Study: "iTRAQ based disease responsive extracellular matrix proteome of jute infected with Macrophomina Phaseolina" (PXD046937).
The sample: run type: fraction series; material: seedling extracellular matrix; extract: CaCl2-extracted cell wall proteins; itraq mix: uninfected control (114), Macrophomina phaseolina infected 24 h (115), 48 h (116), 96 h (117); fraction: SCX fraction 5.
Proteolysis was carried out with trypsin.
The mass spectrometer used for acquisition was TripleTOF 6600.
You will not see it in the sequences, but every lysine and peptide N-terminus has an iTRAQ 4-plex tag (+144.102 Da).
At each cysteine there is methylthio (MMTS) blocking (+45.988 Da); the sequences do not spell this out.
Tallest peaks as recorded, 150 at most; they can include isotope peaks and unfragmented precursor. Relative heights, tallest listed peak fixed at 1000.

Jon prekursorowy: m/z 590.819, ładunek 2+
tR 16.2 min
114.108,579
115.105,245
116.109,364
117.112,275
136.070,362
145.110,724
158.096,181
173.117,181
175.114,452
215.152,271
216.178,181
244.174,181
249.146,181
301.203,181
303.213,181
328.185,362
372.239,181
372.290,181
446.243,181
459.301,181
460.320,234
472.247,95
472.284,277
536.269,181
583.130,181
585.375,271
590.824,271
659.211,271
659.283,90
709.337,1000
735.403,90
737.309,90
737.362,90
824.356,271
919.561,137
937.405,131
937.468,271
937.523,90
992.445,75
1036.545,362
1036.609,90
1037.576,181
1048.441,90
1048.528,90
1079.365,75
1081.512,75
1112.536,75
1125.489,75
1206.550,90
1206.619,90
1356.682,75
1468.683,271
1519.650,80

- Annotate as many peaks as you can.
  reporter	114.108
reporter	115.105
reporter	116.109
reporter	117.112
intact tag	145.110
y1-NH3	158.096
y1	175.114
a1	216.178
b1	244.174
b3	472.284
b4	585.375
y5	709.337
y6	824.356
y7	937.468

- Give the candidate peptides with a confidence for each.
  VLDIYEER
Confidence: firm, 99%

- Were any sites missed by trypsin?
  None.

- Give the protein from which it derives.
  glutathione transferase (COLO4_38389, A0A1R3FVG0), residues 142 to 149.

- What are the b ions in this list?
  b1, b3 and b4.